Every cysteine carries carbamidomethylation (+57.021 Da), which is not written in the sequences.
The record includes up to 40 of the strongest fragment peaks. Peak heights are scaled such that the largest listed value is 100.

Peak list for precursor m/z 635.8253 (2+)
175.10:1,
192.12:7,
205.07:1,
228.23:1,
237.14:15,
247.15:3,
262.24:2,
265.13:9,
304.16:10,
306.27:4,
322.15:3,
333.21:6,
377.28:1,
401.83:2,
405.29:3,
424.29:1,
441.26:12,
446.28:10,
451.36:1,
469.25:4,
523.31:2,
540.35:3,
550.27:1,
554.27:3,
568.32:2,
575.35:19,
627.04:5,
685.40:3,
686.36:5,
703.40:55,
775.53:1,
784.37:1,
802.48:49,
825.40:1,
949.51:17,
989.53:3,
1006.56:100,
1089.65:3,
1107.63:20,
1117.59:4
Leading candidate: YTGFVQEIASR (99%)
Monoisotopic mass: 1269.6354 Da
Explained intensity: 92%
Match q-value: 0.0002
Observed mass: 1269.636 Da
Order not shown by the fragments: none
Ion assignments: 1006.56 (y9), 703.40 (y6), 802.48 (y7), 1107.63 (y10), 575.35 (y5), 949.51 (y8), 237.14 (a2), 441.26 (a4), 446.28 (y4), 304.16 (b3-H2O), 265.13 (b2), 333.21 (y3), 686.36 (y6-NH3), 627.04 (p-H2O^2+), 469.25 (b4), 322.15 (b3), 685.40 (y6-H2O), 540.35 (a5), 989.53 (y9-NH3), 554.27 (y10^2+), 247.15 (b2-H2O), 1089.65 (y10-H2O), 262.24 (y2), 568.32 (b5), 175.10 (y1), 550.27 (b5-H2O), 825.40 (b7)

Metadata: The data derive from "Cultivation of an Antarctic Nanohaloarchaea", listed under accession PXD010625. Cleaved with trypsin. These spectra were measured on Orbitrap Fusion Lumos. The fragment scans are low resolution (about ±0.5 m/z).